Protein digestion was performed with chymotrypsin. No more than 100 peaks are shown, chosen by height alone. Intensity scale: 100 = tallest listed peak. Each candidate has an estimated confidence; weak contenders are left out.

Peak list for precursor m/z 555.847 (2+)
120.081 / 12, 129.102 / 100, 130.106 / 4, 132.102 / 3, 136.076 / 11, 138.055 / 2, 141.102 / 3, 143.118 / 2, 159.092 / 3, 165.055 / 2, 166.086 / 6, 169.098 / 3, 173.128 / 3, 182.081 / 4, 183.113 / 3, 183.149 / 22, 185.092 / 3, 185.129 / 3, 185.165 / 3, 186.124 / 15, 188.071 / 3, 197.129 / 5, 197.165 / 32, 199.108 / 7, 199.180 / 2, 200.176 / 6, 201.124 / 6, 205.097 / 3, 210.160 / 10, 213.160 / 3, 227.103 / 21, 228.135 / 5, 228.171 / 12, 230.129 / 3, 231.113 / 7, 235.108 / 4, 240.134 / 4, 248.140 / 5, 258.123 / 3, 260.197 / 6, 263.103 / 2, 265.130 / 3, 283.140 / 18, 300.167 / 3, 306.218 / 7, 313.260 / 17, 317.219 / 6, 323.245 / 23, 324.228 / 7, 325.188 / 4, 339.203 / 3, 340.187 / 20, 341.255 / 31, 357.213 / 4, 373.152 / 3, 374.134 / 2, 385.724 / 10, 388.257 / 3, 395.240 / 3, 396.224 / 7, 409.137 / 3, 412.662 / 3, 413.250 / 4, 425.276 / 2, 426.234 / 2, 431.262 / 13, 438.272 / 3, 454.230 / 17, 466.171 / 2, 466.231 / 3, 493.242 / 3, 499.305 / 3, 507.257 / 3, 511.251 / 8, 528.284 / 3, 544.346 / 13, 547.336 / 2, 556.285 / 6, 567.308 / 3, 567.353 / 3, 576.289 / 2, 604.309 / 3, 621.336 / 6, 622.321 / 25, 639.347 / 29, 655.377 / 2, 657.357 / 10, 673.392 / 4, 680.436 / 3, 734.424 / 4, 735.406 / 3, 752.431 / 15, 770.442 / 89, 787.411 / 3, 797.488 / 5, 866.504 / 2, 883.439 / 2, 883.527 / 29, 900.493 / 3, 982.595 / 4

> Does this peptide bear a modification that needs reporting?
The answer is no.

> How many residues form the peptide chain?
The peptide is 10 residues long.

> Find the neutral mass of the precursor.
The calculation (m/z − 1.00728) × 2 returns 1109.679 Da.

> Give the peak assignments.
132.10 -> y(1) | 200.18 -> a(2) | 210.16 -> b(2)-H2O | 228.17 -> b(2) | 260.20 -> y(2) | 300.17 -> internal NGK | 313.26 -> a(3) | 317.22 -> y(3) | 323.25 -> b(3)-H2O | 324.23 -> b(3)-NH3 | 340.19 -> internal IPE | 341.26 -> b(3) | 385.72 -> y(7)^2+ | 413.25 -> y(4)-H2O | 431.26 -> y(4) | 454.23 -> internal PELN | 511.25 -> internal PELNG | 544.35 -> y(5) | 547.34 -> precursor-NH3^2+ | 567.35 -> b(5) | 639.35 -> internal PELNGK | 655.38 -> y(6)-H2O | 673.39 -> y(6) | 680.44 -> b(6) | 752.43 -> y(7)-H2O | 770.44 -> y(7) | 866.50 -> y(8)-NH3 | 883.53 -> y(8) | 982.60 -> y(9)

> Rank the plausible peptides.
- KVIPELNGKL - confident

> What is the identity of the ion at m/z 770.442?
m/z 770.442 represents y(7), namely the last 7 residues (PELNGKL), charge 1+.

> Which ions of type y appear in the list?
y1, y2, y3, y4, y5, y6, y7, y8 and y9.

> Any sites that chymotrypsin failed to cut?
1 in total, after L6.

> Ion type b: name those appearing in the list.
b2, b3, b5 and b6.